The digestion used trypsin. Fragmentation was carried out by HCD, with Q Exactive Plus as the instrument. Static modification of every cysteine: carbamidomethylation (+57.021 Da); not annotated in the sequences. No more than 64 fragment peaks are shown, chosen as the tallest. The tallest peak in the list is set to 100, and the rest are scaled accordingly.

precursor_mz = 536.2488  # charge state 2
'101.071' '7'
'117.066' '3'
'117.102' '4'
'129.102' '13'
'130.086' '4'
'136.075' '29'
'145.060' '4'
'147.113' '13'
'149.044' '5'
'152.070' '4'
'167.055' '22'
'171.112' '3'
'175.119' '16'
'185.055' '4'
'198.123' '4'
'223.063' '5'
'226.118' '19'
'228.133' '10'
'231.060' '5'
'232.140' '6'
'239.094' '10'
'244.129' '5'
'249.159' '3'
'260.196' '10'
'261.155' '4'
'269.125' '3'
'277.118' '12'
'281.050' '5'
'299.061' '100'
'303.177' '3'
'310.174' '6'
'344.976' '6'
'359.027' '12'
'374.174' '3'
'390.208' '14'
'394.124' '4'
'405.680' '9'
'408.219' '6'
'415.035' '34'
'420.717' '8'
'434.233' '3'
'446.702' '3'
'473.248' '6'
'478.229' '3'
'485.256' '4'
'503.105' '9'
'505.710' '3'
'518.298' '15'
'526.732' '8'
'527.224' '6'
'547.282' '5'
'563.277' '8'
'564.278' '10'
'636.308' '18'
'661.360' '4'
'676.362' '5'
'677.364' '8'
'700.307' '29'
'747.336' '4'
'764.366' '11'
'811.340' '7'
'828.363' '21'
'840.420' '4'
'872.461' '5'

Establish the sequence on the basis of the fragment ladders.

The precursor ion at m/z 536.2488 carries charge 2+, so its neutral mass is 1070.483 Da.

The y series goes from the C-terminus, and its starting value is water plus a proton (19.018):
y1 175.119: +156.101 = R
y2 232.140: +57.021 = G
y3 303.177: +71.037 = A
y4 390.208: +87.031 = S
y6 700.307: +310.099 = a gap (could be M(+15.99) + Y, in either order)
y7 828.363: +128.056 = Q
Whole peptide (MH+) minus the last y ion: 243.13 = a gap (could be D + K, or R + S, in either order)

b series (read from the N-terminus; start 1.007, a proton):
b2 145.060: +144.053 = a gap (could be G + S, in either order)
b3 244.129: +99.069 = V

Partial sequence: [144.053 Da]VQ[310.099 Da]SAGR.

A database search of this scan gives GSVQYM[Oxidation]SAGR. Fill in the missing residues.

The gap of 144.053 is GS, calculated 144.053.
The gap of 310.099 is YM[Oxidation], calculated 310.099.
Total: 1070.481 Da calculated, 1070.483 Da from the precursor.

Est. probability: 99%
Explained peaks: 175.12 (y1), 232.14 (y2), 303.18 (y3), 390.21 (y4), 269.13 (y5++), 700.31 (y6), 828.36 (y7), 145.06 (b2), 244.13 (b3), 473.25 (y5-CH4SO), 636.31 (y6-CH4SO), 764.37 (y7-CH4SO), 811.34 (y7-NH3), 405.68 (y7-H2O++), 226.12 (b3-H2O), 117.07 (a2), 478.23 (internal SVQY), 101.07 (immonium Q), 136.08 (immonium Y)